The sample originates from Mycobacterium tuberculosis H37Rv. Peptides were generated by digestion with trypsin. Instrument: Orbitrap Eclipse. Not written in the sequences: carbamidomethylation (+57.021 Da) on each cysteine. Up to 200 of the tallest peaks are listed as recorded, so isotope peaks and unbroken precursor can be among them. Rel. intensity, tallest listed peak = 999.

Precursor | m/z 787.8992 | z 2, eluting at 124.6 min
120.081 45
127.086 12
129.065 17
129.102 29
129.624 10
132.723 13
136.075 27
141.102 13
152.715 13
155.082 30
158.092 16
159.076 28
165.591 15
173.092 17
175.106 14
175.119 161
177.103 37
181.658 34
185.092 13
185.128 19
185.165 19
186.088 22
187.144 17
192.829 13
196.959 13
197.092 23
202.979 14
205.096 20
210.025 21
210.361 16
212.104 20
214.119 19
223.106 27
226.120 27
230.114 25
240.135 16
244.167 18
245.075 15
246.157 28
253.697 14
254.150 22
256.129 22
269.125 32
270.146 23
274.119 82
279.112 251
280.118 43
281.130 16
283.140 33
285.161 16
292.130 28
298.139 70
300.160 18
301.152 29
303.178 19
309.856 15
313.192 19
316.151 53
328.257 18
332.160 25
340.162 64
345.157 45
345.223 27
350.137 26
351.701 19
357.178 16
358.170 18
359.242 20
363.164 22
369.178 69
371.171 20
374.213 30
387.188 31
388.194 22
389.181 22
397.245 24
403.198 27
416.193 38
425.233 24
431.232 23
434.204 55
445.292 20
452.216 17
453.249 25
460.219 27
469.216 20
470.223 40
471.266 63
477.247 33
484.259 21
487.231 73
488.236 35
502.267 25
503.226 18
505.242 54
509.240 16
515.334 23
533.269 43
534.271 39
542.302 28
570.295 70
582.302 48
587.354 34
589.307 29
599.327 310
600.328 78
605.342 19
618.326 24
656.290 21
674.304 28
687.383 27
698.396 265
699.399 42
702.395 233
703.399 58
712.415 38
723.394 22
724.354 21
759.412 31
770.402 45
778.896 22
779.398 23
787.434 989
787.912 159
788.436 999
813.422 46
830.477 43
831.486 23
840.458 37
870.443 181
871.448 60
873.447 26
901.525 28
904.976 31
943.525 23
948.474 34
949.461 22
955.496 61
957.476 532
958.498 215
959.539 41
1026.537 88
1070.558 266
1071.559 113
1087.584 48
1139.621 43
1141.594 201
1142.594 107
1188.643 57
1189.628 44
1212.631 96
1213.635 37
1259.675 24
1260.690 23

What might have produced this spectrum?
1) GFSAAAISGDVPQAQR - 99%

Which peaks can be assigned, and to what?
m/z 175.119: y1
m/z 303.178: y2
m/z 374.213: y3
m/z 502.267: y4
m/z 599.327: y5
m/z 698.396: y6
m/z 813.422: y7
m/z 870.443: y8
m/z 957.476: y9
m/z 1070.558: y10
m/z 1141.594: y11
m/z 1212.631: y12
m/z 205.096: b2
m/z 292.130: b3
m/z 363.164: b4
m/z 434.204: b5
m/z 505.242: b6
m/z 618.326: b7
m/z 158.092: y1-NH3
m/z 484.259: y4-H2O
m/z 582.302: y5-NH3
m/z 274.119: b3-H2O
m/z 345.157: b4-H2O
m/z 416.193: b5-H2O
m/z 487.231: b6-H2O
m/z 177.103: a2
m/z 477.247: a6
m/z 778.896: prec-H2O 2+
m/z 159.076: SA internal
m/z 185.128: AI internal
m/z 212.104: SAA-H2O internal
m/z 214.119: AAA internal
m/z 226.120: PQ internal
m/z 230.114: SAA internal
m/z 301.152: SAAA internal
m/z 369.178: GDVP internal
m/z 120.081: Imm-F
m/z 488.236: b6-H2O iso1
m/z 600.328: y5 iso1
m/z 699.399: y6 iso1
m/z 779.398: prec-H2O 2+ iso1
m/z 871.448: y8 iso1
m/z 1071.559: y10 iso1
m/z 1142.594: y11 iso1
m/z 1213.635: y12 iso1
Another precursor seems to contribute: SYGEIADQIGAPGAAR [z=2] - y2 246.157, y5 471.266, y6 542.302, y8 712.415, y10 955.496, y11 1026.537, y12 1139.621